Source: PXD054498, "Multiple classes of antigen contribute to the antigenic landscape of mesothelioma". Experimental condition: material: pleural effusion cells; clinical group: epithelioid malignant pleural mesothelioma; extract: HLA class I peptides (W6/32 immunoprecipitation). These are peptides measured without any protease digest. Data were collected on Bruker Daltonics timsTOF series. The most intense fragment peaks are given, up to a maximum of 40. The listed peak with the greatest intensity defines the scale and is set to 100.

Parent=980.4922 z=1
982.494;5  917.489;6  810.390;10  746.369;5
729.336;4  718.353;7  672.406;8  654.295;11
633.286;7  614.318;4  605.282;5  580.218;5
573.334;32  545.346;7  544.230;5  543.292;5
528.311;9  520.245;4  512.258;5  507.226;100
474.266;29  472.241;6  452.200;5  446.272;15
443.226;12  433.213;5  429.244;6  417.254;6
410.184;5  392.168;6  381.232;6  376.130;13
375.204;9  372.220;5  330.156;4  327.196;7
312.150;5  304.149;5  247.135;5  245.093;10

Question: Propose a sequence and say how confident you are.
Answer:
  VAVGFPM[+15.9949]MI - good
  VAVGFPMM[+15.9949]I - speculative
Positional isomers that this scan does not fully resolve.

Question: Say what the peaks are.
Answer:
internal PM[+15.9949] 245.093
b4 327.196
internal AVGF 375.204
internal PM[+15.9949]M 376.130
y3-H2O 392.168
y4-CH4SO 443.226
a5 446.272
b5 474.266
y4 507.226
y5 654.295
b7 718.353
y7 810.390